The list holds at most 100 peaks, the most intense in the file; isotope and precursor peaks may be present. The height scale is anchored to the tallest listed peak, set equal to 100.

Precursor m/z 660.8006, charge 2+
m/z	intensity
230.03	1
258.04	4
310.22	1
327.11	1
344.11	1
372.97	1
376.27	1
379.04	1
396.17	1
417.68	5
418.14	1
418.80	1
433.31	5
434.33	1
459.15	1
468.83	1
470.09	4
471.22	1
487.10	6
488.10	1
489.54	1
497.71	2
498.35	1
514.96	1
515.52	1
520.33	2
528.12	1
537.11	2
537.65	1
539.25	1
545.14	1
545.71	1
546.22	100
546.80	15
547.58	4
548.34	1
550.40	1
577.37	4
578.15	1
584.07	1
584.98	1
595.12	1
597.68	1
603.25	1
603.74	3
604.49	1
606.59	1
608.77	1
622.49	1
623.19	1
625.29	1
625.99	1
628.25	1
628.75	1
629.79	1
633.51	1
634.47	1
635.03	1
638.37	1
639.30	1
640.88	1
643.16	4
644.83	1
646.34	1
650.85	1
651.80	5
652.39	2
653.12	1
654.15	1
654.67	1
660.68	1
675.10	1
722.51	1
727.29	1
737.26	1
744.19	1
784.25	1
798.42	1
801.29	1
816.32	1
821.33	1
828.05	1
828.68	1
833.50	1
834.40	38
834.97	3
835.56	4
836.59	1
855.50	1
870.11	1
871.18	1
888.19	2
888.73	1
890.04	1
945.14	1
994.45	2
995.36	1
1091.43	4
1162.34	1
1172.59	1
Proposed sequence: NDPC[+57.0215]PC[+57.0215]GSGK[+229.1629]
Certainty: 0.99
Error: +4.9 ppm | Intensity explained: 68% | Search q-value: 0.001 | Observed mass: 1319.587 Da | Residues whose order the peaks leave open: P5-C6, G7-S8, G9-K10
Peak identities: 433.31 y2+, 577.37 y4+, 834.40 y6+, 417.68 y6++, 994.45 y7+, 1091.43 y8+, 546.22 y8++, 603.74 y9++, 487.10 b4+, 470.09 b4-NH3+, 651.80 prec-H2O++, 434.33 y2+ isotope, 471.22 b4-NH3+ isotope, 488.10 b4+ isotope, 995.36 y7+ isotope

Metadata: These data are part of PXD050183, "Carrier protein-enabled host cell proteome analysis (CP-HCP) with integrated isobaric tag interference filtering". Sampled organism(s): Escherichia coli. Sample details: strain: DH5-alpha; material: cell lysate digest; medium: LB broth. The proteins underwent trypsin digestion. Mass spectrometer: Orbitrap Fusion. Fragmentation method: CID. Low-resolution MS/MS; allow 0.5 m/z on fragment masses.